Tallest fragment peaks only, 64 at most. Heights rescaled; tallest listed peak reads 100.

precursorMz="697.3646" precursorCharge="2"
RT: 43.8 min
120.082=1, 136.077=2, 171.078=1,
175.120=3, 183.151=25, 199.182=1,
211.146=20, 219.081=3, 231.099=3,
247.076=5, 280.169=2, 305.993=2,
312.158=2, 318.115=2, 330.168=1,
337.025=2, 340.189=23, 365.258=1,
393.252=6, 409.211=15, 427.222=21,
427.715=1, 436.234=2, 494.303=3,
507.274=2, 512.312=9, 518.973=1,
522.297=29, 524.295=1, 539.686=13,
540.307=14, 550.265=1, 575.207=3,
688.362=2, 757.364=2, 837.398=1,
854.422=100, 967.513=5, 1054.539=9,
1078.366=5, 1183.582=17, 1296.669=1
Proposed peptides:
#1 PIESIPSYAFNR (0.99)
Chemical formula: C64H96N16O19
Theoretical neutral mass: 1392.7038 Da
Precursor error: +7.8 ppm
Bond coverage: 9 of 11
Observed mass: 1392.715 Da
Residues the ladder does not order: S7-Y8, F10-N11
Interpreted peaks: 120.08: imm F, 136.08: imm Y, 175.12: y1, 183.15: a2, 211.15: b2, 312.16: IES-H2O internal, 330.17: IES internal, 340.19: b3, 409.21: b4-H2O, 427.22: b4, 427.72: y7++, 436.23: y3, 507.27: y4, 512.31: a5, 522.30: b5-H2O, 540.31: b5, 688.36: p-H2O++, 757.36: y6, 837.40: y7-NH3, 854.42: y7, 967.51: y8, 1054.54: y9, 1183.58: y10, 1296.67: y11

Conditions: The sample derives from Homo sapiens. Tandem mass spectra were obtained by HCD.